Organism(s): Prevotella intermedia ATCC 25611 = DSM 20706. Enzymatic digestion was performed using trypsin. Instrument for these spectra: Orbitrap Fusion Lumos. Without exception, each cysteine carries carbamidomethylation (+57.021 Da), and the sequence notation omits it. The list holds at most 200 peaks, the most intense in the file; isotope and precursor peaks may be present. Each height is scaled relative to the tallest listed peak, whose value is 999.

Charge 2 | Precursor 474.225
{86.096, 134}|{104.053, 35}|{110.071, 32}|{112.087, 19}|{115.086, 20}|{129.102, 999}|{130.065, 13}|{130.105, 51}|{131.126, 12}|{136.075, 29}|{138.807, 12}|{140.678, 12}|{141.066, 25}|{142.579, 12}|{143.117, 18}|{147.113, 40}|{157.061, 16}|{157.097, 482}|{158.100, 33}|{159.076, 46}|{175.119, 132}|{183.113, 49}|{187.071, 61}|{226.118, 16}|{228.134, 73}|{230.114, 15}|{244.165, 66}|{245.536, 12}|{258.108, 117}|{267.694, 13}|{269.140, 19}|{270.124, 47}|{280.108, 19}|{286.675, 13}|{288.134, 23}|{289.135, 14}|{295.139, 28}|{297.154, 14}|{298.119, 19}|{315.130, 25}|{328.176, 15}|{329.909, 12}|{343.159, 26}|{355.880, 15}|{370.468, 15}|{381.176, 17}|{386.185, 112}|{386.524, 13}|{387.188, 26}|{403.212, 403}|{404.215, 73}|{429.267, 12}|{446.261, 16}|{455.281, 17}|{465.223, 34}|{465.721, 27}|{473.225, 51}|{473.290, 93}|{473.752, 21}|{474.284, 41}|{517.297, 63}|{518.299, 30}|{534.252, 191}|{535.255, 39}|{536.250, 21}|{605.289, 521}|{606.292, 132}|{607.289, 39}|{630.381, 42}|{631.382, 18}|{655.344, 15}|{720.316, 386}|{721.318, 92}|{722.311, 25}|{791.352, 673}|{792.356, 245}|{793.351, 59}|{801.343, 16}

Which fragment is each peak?
ion	m/z
Imm-M	104.053
Imm-R-NH3	112.087
a2	129.102
a2 isotope	130.105
b2	157.097
b2 isotope	158.100
internal-AD-CO	159.076
y1	175.119
internal-AD	187.071
b3	228.134
internal-ADA	258.108
b4	343.159
y3-NH3	386.185
y3-NH3 isotope	387.188
y3	403.212
y3 isotope	404.215
precursor-H2O²⁺	465.223
precursor-H2O²⁺ isotope	465.721
y4	534.252
y4 isotope	535.255
y5	605.289
y5 isotope	606.292
y6	720.316
y6 isotope	721.318
y7	791.352
y7 isotope	792.356

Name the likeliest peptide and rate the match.
GVADAMPMR
Certainty: very strong, 99%